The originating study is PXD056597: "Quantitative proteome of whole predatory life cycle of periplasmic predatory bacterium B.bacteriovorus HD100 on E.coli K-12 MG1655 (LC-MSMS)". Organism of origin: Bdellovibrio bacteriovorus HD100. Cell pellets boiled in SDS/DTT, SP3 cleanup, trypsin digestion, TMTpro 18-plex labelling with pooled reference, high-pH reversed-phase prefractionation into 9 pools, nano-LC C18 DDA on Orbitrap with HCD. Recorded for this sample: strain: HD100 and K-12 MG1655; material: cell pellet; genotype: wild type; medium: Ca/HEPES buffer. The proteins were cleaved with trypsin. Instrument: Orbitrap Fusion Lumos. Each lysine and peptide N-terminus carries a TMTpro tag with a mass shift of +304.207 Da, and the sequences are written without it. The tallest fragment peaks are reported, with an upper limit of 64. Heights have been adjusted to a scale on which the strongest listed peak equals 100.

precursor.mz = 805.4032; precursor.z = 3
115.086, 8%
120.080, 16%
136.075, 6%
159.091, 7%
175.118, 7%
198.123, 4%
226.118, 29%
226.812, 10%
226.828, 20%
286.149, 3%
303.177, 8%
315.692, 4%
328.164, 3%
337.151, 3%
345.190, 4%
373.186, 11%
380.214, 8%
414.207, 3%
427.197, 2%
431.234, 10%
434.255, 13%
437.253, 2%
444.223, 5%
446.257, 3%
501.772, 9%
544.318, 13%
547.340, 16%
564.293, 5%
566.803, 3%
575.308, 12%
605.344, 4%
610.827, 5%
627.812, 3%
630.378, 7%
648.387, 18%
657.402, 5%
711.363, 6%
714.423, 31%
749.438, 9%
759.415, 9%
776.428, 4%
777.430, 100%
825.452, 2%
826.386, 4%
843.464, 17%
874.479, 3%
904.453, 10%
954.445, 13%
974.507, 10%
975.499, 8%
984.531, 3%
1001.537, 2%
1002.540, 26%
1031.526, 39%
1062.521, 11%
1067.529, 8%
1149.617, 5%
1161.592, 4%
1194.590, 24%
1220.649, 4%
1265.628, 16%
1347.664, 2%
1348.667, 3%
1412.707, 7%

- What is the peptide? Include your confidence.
  1. DGSFDQIWVSAPSDSLVMR | 0.99

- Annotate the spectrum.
  immonium F at 120.08, immonium W at 159.09, y(1) at 175.12, y(5)++ at 303.18, y(8)-NH3++ at 444.22, b(3) at 564.29, y(5) at 605.34, b(4) at 711.36, b(5) at 826.39, y(8) at 904.45, b(6) at 954.45, y(9) at 975.50, y(10) at 1062.52, b(7) at 1067.53, y(11) at 1161.59, y(12) at 1347.66, y(12) M+1 at 1348.67
Further peaks fit a co-eluting peptide: EITEPQFAYGMEGLLQQR, charge 3, m/z 805.42; its peaks: y(3) at 431.23, y(4) at 544.32, b(2) at 547.34, b(3) at 648.39, y(5) at 657.40, y(6) at 714.42, b(4) at 777.43, y(7) at 843.46, b(5) at 874.48, y(8) at 974.51, b(6) at 1002.54, y(9) at 1031.53, y(10) at 1194.59, b(8) at 1220.65, y(11) at 1265.63